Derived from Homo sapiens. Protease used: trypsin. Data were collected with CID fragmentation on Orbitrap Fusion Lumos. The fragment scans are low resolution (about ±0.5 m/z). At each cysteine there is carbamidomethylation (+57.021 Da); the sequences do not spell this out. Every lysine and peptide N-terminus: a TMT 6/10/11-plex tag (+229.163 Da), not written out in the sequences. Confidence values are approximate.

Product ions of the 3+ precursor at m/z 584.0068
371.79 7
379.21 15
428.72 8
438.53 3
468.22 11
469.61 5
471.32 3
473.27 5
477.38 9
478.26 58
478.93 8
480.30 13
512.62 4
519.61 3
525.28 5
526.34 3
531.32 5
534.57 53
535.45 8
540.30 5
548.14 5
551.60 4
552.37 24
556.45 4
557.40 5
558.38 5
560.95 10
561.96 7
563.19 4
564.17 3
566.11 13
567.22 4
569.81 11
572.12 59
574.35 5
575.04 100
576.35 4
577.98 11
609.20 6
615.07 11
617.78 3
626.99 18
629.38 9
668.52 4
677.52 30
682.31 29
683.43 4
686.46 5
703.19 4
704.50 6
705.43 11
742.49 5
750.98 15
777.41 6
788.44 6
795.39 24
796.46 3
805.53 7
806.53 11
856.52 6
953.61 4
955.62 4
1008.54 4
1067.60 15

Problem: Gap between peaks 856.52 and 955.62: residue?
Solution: Peak-to-peak difference 99.10; matches valine (V), residue mass 99.07.

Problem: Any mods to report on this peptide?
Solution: No, nothing to report.

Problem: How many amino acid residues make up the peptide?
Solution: A total of 14 residues.

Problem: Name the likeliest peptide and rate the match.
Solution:
1) VTQALNVLTTTFGR	99%

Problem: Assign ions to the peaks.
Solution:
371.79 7 unassigned
379.21 15 y3
428.72 8 unassigned
438.53 3 unassigned
468.22 11 unassigned
469.61 5 unassigned
471.32 3 unassigned
473.27 5 unassigned
477.38 9 unassigned
478.26 58 b7²⁺
478.93 8 unassigned
480.30 13 y4
512.62 4 unassigned
519.61 3 unassigned
525.28 5 unassigned
526.34 3 unassigned
531.32 5 unassigned
534.57 53 b8²⁺
535.45 8 unassigned
540.30 5 b3-H2O
548.14 5 unassigned
551.60 4 unassigned
552.37 24 y10-H2O²⁺
556.45 4 unassigned
557.40 5 unassigned
558.38 5 b3
560.95 10 unassigned
561.96 7 unassigned
563.19 4 unassigned
564.17 3 unassigned
566.11 13 unassigned
567.22 4 unassigned
569.81 11 unassigned
572.12 59 unassigned
574.35 5 unassigned
575.04 100 unassigned
576.35 4 unassigned
577.98 11 precursor-H2O³⁺
609.20 6 unassigned
615.07 11 unassigned
617.78 3 unassigned
626.99 18 b10-H2O²⁺
629.38 9 b4
668.52 4 unassigned
677.52 30 b11-H2O²⁺
682.31 29 y6
683.43 4 y6 isotope
686.46 5 b11²⁺
703.19 4 unassigned
704.50 6 unassigned
705.43 11 unassigned
742.49 5 b5
750.98 15 b12-H2O²⁺
777.41 6 y7-H2O
788.44 6 b13²⁺
795.39 24 y7
796.46 3 y7 isotope
805.53 7 unassigned
806.53 11 unassigned
856.52 6 b6
953.61 4 unassigned
955.62 4 b7
1008.54 4 y9
1067.60 15 unassigned

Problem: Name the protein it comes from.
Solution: Integrator complex assembly factor BRAT1 (BRAT1, Q6PJG6), residues 214 to 227.